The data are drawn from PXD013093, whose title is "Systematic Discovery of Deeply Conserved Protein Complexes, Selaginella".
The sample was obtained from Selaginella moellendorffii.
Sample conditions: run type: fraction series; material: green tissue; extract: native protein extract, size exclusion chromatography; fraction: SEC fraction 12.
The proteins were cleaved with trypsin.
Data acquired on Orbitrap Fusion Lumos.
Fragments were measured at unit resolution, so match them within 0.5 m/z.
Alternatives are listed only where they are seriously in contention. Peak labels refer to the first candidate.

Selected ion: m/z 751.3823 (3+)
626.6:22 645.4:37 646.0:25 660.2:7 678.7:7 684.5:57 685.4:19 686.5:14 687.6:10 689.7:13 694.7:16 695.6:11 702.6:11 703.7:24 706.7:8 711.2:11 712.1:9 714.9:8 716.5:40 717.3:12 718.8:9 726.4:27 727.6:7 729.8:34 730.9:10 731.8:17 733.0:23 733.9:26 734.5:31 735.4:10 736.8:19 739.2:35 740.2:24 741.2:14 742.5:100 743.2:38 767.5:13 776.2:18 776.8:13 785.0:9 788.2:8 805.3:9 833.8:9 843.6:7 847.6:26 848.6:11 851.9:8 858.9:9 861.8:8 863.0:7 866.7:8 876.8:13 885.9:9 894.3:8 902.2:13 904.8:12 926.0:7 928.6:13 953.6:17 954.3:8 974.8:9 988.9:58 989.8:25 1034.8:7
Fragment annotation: 684.5 (y6), 847.6 (y7 +Y), 739.2 (y13++), 788.2 (y14++ +P), 851.9 (y15++ +K), 988.9 (y18++ +ATT), 785.0 (b14++), 685.4 (y6 isotope), 848.6 (y7 isotope)
Call: YLATTKPGVSSNWYPSDPLR [0.99]
Calculated mass: 2251.1273 Da
Precursor error: -1.0 ppm